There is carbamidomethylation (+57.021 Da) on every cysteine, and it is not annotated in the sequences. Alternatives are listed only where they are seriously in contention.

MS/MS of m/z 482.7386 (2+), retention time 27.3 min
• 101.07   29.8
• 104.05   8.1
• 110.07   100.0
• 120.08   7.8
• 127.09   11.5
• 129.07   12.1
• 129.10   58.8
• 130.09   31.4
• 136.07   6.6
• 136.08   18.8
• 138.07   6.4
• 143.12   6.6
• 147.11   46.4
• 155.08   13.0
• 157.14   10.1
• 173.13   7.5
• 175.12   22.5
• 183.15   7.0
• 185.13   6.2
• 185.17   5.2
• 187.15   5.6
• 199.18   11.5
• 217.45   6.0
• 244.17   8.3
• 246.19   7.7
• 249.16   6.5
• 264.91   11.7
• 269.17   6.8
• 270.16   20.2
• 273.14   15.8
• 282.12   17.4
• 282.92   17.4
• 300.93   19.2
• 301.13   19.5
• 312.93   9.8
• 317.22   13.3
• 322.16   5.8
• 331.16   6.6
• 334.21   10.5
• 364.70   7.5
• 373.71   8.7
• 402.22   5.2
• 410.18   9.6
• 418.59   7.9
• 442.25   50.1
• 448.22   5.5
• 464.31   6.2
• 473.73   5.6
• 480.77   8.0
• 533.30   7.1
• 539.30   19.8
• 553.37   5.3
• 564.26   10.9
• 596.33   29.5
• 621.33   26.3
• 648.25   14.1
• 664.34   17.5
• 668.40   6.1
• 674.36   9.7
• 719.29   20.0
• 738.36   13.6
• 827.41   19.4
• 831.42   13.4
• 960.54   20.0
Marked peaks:
104.05 imm M
110.07 imm H
129.10 y1-H2O+
130.09 y1-NH3+
136.08 imm Y
147.11 y1+
246.19 y2+
273.14 a2+
301.13 b2+
317.22 y3+
533.30 y5+
648.25 b5+
664.34 y6+
719.29 b6+
827.41 y7+
Top candidate: HYMTN(deam)AVK
Chance of being right: 98%
Other candidates: none found
Modifications: deamidation on N5; Chemical formula: C42H65N11O13S; Calculated monoisotopic mass: 963.4484 Da; Explained intensity: 40%; Backbone bonds with an ion: 6 of 7; Residues the ladder does not order: T4-N5

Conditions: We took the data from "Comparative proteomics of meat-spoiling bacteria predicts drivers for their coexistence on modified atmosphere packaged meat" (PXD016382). Conditions of this sample: material: bacterial cells; medium: meat simulation medium; time: exponential growth phase. Peptides were produced with trypsin as the protease. Precursors were fragmented using HCD; instrument: Q Exactive HF-X.